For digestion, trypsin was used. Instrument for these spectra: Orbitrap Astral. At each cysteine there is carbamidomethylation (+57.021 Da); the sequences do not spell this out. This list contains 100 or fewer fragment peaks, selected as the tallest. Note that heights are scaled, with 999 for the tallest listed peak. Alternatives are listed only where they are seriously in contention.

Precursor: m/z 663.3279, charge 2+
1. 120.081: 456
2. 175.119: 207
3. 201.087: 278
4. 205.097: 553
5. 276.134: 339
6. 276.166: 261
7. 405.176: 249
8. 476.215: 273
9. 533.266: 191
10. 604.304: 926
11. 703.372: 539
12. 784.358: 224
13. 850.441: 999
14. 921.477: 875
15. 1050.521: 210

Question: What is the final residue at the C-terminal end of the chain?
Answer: Arginine [R].

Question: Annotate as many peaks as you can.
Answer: y1+ = 175.119; y2+ = 276.166; y4+ = 533.266; y5+ = 604.304; y6+ = 703.372; y7+ = 850.441; y8+ = 921.477; y9+ = 1050.521; b2+ = 205.097; b3+ = 276.134; b4+ = 405.176; b5+ = 476.215; int. AE = 201.087; imm F = 120.081

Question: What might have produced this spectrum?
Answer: FGAEAFVAQETR [99%]

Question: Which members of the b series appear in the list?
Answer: b2, b3, b4 and b5.

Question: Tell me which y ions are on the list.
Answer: y1, y2, y4, y5, y6, y7, y8 and y9.

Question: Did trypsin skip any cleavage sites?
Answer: No.

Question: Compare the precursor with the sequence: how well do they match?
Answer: m/z calculated: 663.3279. Resulting error: +0.1 ppm.